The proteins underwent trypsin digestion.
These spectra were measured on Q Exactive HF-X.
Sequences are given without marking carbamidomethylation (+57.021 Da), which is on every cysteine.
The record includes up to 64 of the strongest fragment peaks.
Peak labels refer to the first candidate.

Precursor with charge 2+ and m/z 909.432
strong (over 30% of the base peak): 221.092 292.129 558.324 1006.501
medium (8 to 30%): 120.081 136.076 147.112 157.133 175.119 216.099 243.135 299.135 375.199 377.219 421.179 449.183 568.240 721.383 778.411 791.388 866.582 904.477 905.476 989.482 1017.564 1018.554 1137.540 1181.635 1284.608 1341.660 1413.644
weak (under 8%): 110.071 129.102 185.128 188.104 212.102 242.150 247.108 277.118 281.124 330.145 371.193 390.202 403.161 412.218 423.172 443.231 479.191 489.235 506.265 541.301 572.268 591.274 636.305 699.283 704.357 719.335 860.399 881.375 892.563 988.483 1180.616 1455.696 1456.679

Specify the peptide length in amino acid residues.
16 residues in total.

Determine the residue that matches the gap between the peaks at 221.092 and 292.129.
The gap is 71.037, which matches alanine (A), residue mass 71.037.

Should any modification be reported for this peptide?
No.

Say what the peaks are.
{"147.11": "y1 +K", "558.32": "y5", "721.38": "y6 +Y", "778.41": "y7 +G", "1006.50": "y9 +PM", "1137.54": "y10 +M", "1284.61": "y11 +F", "1413.64": "y12 +E", "221.09": "b2 +YG", "292.13": "b3 +A", "129.10": "y1-18", "541.30": "y5-17", "704.36": "y6-17", "988.48": "y9-18", "989.48": "y9-17", "157.13": "internal AI-28", "185.13": "internal AI", "212.10": "internal PN", "242.15": "internal GAI", "243.14": "internal IE", "277.12": "internal EF", "281.12": "internal PNS-18", "299.14": "internal PNS", "371.19": "internal GAIE", "390.20": "internal IEF", "412.22": "internal PNSI", "449.18": "internal PMGY", "120.08": "F immonium", "136.08": "Y immonium"}

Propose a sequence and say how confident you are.
YGAIEFMPMGYPNSIK (99%)

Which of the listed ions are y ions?
y1, y5, y6, y7, y9, y10, y11 and y12.